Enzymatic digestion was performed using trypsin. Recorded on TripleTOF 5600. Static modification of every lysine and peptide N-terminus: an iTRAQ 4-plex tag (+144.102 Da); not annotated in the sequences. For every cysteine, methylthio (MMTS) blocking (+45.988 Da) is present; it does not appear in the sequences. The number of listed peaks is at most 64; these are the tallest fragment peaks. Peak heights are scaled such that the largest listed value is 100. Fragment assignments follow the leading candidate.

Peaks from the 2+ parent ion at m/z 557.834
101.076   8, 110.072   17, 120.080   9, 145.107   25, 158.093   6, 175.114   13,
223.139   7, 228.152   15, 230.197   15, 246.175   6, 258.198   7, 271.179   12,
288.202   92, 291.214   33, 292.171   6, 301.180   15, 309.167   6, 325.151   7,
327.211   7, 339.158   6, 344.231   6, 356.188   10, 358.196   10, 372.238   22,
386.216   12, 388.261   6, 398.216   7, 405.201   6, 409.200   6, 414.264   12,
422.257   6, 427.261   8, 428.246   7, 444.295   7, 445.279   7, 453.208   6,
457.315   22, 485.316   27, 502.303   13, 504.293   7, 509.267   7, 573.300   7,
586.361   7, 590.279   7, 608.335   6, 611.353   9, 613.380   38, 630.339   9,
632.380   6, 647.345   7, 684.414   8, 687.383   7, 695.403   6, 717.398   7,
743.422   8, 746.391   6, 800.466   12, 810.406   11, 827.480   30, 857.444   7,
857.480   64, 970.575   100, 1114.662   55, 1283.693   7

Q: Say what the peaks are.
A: y2 +LR (288.20), y4 +VD (502.30), y7 +GLQ (800.47), y8 +G (857.48), b1 +L (258.20), b3 +GG (372.24), b4 +L (485.32), b5 +Q (613.38), b7 +VD (827.48), y1-NH3 (158.09), y2-NH3 (271.18), a1 (230.20)

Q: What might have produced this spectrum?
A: LGGLQVDLR (very strong, 99%)

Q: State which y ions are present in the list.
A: y2, y4, y7 and y8.

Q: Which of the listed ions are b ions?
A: b1, b3, b4, b5 and b7.

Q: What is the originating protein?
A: Phosphate regulon transcriptional regulatory protein PhoB (phoB, A0A2W1K745), residues 139 to 147.